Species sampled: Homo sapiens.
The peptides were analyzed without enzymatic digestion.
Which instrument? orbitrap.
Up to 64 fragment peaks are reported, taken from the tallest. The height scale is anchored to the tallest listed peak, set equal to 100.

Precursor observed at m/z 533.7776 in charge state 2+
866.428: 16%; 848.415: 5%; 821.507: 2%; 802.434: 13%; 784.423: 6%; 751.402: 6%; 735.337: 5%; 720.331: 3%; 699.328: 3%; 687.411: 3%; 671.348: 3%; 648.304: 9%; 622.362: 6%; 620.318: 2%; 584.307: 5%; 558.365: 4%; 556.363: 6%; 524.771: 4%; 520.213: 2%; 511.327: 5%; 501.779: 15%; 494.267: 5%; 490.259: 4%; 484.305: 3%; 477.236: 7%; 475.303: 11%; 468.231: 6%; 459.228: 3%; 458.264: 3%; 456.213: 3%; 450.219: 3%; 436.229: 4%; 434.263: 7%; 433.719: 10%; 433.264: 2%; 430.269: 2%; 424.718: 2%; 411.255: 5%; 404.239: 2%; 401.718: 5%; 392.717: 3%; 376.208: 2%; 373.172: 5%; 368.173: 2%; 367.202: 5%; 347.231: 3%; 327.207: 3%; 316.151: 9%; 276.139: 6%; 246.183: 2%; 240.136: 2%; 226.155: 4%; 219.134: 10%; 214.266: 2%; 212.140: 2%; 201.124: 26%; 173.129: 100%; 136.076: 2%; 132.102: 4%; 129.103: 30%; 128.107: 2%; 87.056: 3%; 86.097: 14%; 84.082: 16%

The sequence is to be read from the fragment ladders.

The precursor is at m/z 533.7776, its charge is 2+, and its neutral mass is 1065.541 Da.

y ladder, starting at 19.018 for water plus a proton, read from the C-terminus:
y1 132.102: +113.084 = L/I
y2 219.134: +87.032 = S
y3 347.231: +128.097 = K
y4 494.267: +147.036 = M(+15.99)
y5 622.362: +128.095 = K
y6 751.402: +129.040 = E
y7 866.428: +115.026 = D
Remaining mass between the last y ion and MH+: 200.12 = a gap (could be L/I + S, or T + V, in either order)

We read the b series from the N-terminus, starting from a proton (1.007):
b2 201.124: +200.117 = a gap (could be L/I + S, or T + V, in either order)
b3 316.151: +115.027 = D
b? 720.331: +404.180 = residues left unassigned
b? 848.415: +128.084 = K
Step from the final b ion to the whole peptide (MH+ - H2O): 200.12 = a gap (could be L/I + S, or T + V, in either order)

Result: [200.117 Da]DEKM[+15.9949]KSL, incomplete where a mass is shown. Any L could be I.

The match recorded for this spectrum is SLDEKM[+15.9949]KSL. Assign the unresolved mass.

SL accounts for the 200.117 gap (calc. 200.116).
The whole peptide comes to 1065.538 Da, against 1065.541 measured.

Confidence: 99%
Ions assigned:
a2	173.129
b2	201.124
y7	866.428
immonium K-NH3	84.082
prec-CH4SO++	501.779
immonium L/I	86.097
y7-CH4SO	802.434
y2	219.134
y7++	433.719
b3	316.151
y4-NH3	477.236
y6	751.402
b8++	468.231
y5	622.362
int KM[+15.9949]	276.139
b7-CH4SO	784.423
y4	494.267
int DEK	373.172
y6-H2O++	367.202
y7-CH4SO++	401.718
b7	848.415
y1	132.102
y8++	490.259
y5-CH4SO	558.365
prec-H2O++	524.771
y3	347.231
b6	720.331
b8-H2O++	459.228
y8-CH4SO++	458.264
b7++	424.718
int DEKM[+15.9949]	520.213
y6++	376.208
y4-CH4SO	430.269